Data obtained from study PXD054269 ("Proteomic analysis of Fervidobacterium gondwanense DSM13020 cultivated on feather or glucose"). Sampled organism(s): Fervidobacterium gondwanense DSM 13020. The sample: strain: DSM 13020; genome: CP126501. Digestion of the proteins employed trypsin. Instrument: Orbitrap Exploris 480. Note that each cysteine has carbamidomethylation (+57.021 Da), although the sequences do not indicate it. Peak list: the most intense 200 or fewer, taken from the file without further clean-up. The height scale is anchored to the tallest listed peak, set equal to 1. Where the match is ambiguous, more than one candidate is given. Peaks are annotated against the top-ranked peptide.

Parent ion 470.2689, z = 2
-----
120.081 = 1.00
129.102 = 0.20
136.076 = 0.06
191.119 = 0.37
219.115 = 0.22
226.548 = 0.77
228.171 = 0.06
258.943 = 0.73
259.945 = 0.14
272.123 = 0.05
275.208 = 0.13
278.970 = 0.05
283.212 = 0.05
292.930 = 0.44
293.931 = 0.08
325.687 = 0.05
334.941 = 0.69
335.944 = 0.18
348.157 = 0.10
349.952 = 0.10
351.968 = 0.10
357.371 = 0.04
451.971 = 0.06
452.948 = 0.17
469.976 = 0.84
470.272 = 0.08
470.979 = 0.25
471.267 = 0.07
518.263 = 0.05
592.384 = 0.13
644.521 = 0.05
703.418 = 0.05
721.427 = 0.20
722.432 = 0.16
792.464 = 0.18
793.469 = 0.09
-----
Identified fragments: immonium F (120.081), y(1)-H2O (129.102), a(2) (191.119), b(2) (219.115), int. AEA (272.123), y(2) (275.208), b(3) (348.157), precursor 2+ (470.272), y(5) (592.384), y(6)-H2O (703.418), y(6) (721.427), y(6) M+1 (722.432), y(7) (792.464), y(7) M+1 (793.469)
Possible sequences:
* FAEAFVKK - 0.99
Modifications: none
Chemical formula: C46H70N10O11
Backbone bonds with an ion: 4 of 7
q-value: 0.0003
Species: Fervidobacterium gondwanense
Measured neutral mass: 938.523 Da
Residues the ladder does not order: A4-V6